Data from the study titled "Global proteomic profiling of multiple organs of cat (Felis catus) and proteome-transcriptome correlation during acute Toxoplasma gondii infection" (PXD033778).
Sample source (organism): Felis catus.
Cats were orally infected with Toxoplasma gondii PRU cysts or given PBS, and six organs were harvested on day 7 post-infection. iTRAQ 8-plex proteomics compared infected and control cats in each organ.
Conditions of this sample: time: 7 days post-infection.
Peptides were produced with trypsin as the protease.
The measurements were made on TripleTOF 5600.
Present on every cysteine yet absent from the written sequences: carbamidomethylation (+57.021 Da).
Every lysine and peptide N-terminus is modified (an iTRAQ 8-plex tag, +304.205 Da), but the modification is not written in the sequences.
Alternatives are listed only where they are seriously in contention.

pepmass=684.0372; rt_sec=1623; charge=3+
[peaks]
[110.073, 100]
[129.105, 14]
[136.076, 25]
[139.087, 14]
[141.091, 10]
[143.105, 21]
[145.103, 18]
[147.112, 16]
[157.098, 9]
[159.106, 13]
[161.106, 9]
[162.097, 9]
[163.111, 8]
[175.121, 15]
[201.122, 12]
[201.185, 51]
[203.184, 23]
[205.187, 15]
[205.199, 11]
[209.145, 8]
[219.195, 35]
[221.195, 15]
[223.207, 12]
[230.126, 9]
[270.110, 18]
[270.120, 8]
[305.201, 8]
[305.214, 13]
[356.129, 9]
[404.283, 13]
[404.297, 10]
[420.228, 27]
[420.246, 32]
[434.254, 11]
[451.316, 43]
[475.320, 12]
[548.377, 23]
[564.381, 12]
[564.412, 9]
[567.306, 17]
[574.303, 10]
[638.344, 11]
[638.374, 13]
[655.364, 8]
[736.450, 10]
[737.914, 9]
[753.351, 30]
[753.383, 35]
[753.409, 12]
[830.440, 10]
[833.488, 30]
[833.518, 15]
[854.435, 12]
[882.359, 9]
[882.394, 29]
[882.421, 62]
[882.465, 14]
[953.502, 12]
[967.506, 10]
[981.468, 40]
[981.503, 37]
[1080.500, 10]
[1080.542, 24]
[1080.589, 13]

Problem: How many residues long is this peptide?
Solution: 13 residues long.

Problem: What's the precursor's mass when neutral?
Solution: It comes to 2049.090 Da, via (m/z − 1.00728) × 3.

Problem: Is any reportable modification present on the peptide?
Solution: No modification to report.

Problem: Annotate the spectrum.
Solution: 451.316: y_1, 564.412: y_2, 736.450: y_4, 833.518: y_5, 420.246: b_1, 567.306: b_2, 638.344: b_3, 753.383: b_4, 882.421: b_5, 981.468: b_6, 1080.542: b_7, 270.110: int PGD, 110.073: Imm-H, 305.214: whole tag

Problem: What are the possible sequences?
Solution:
1) DFADEVVHPGDLK, 0.99

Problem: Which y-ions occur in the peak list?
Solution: y1, y2, y4 and y5.